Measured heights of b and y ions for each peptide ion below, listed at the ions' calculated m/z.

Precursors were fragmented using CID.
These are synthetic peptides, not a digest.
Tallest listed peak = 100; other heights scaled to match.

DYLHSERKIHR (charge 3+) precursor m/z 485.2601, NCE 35
(175.119,10) y1,(213.135,1) y3++,(265.124,1) b4++,(277.182,2) y4++,
(279.098,21) b2,(312.178,3) y2,(355.233,37) y5++,(373.161,1) b6++,
(419.754,7) y6++,(425.262,5) y3,(451.212,4) b7++,(463.270,50) y7++,
(515.259,7) b8++,(529.241,6) b4,(531.799,100) y8++,(553.357,4) y4,
(571.801,3) b9++,(588.341,81) y9++,(616.273,2) b5,(640.331,17) b10++,
(669.873,3) y10++,(709.458,1) y5,(745.315,3) b6,(901.416,1) b7,
(925.533,1) y7,(1029.511,1) b8,(1142.595,1) b9,(1175.676,1) y9

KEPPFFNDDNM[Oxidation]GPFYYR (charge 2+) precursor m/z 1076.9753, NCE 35
(338.182,1) y2,(355.198,1) b3,(452.250,1) b4,(488.232,1) b8++,
(501.246,1) y3,(532.237,1) y8++,(599.319,1) b5,(647.264,1) y10++,
(648.314,1) y4,(676.285,1) b11++,(704.285,1) y11++,(745.367,1) y5,
(746.387,1) b6,(753.322,1) b13++,(802.388,2) y6,(826.856,1) b14++,
(851.354,1) y13++,(860.430,1) b7,(899.880,1) y14++,(908.388,1) b15++,
(948.406,100) y15++,(949.424,11) y7,(975.457,3) b8,(989.919,1) b16++,
(1012.928,2) y16++,(1063.467,7) y8,(1090.484,3) b9,(1178.494,5) y9,
(1204.527,1) b10,(1293.521,1) y10,(1351.562,1) b11,(1407.563,2) y11,
(1408.584,1) b12,(1505.637,1) b13,(1554.632,1) y12,(1652.705,1) b14,
(1701.700,1) y13,(1798.753,1) y14,(1815.768,1) b15,(1895.806,1) y15,
(1978.832,1) b16

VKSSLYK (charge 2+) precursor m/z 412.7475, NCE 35
(147.113,4) y1,(228.171,12) b2,(258.163,1) b5++,(299.166,1) y5++,
(310.176,3) y2,(315.203,1) b3,(339.695,1) b6++,(363.213,23) y6++,
(402.235,1) b4,(423.260,1) y3,(510.292,5) y4,(515.319,1) b5,
(597.324,100) y5,(678.382,7) b6,(725.419,9) y6

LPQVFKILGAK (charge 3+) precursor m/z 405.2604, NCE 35
(138.089,1) y3++,(147.113,1) y1,(194.631,1) y4++,(211.144,2) b2,
(218.150,1) y2,(251.173,1) y5++,(275.171,2) y3,(315.221,1) y6++,
(339.203,1) b3,(357.221,1) b6++,(388.255,4) y4,(413.763,1) b7++,
(438.271,3) b4,(438.289,3) y8++,(470.305,1) b8++,(498.816,1) b9++,
(501.340,2) y5,(502.319,12) y9++,(534.334,1) b10++,(550.845,100) y10++,
(585.340,1) b5,(629.434,1) y6,(713.434,2) b6,(776.503,1) y7,
(826.519,1) b7,(875.571,1) y8,(939.603,1) b8,(996.624,1) b9

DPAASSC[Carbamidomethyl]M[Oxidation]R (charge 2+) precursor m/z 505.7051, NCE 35
(175.119,7) y1,(213.087,10) b2,(284.124,32) b3,(285.112,6) y4++,
(322.154,4) y2,(328.628,4) y5++,(355.161,47) b4,(364.147,1) y6++,
(399.665,17) y7++,(442.193,22) b5,(448.192,26) y8++,(482.185,16) y3,
(529.225,8) b6,(569.217,29) y4,(656.249,100) y5,(689.256,3) b7,
(727.286,39) y6,(798.323,13) y7,(836.291,4) b8,(895.376,1) y8

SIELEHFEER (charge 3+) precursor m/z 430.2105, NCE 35
(175.119,1) y1,(201.123,8) b2,(217.106,1) y3++,(290.640,1) y4++,
(304.162,1) y2,(330.166,1) b3,(355.179,1) b6++,(359.169,1) y5++,
(433.204,1) y3,(443.250,1) b4,(480.233,6) y7++,(493.235,1) b8++,
(544.754,100) y8++,(557.756,1) b9++,(572.293,1) b5,(580.273,1) y4,
(601.296,1) y9++,(709.352,1) b6,(717.331,1) y5,(846.374,1) y6

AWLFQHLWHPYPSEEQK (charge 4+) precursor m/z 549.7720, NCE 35
(258.124,13) b2,(267.132,1) y4++,(275.171,1) y2,(310.648,1) y5++,
(359.174,4) y6++,(371.208,1) b3,(372.177,1) y9+++,(392.200,1) b6++,
(404.214,1) y3,(407.210,1) b9+++,(448.742,1) b7++,(489.232,7) y8++,
(493.916,5) b11+++,(518.276,2) b4,(526.266,1) b12+++,(533.257,2) y4,
(541.782,2) b8++,(555.277,1) b13+++,(557.762,1) y9++,(560.271,1) y13+++,
(598.291,2) b14+++,(609.293,1) y14+++,(610.312,11) b9++,(620.289,1) y5,
(641.306,2) b15+++,(646.335,1) b5,(646.988,100) y15+++,(650.801,2) y10++,
(658.838,1) b10++,(683.992,1) b16+++,(707.344,2) y11++,(717.341,6) y6,
(740.370,5) b11++,(775.873,2) y12++,(783.394,1) b6,(788.896,1) b12++,
(839.902,1) y13++,(880.405,1) y7,(896.933,1) b14++,(913.436,1) y14++,
(961.455,1) b15++,(969.979,1) y15++,(977.457,1) y8,(1082.557,1) b8,
(1114.516,1) y9

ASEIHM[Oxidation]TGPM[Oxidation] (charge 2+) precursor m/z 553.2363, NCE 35
(159.076,1) b2,(166.053,9) y1,(263.106,97) y2,(288.119,15) b3,
(320.127,68) y3,(343.152,1) b6++,(401.203,12) b4,(421.175,18) y4,
(422.187,5) b8++,(470.713,19) b9++,(474.202,36) y8++,(517.718,28) y9++,
(538.262,21) b5,(568.211,13) y5,(685.297,20) b6,(705.269,61) y6,
(786.345,68) b7,(818.354,26) y7,(843.367,100) b8,(940.419,8) b9,
(947.396,12) y8,(1034.428,1) y9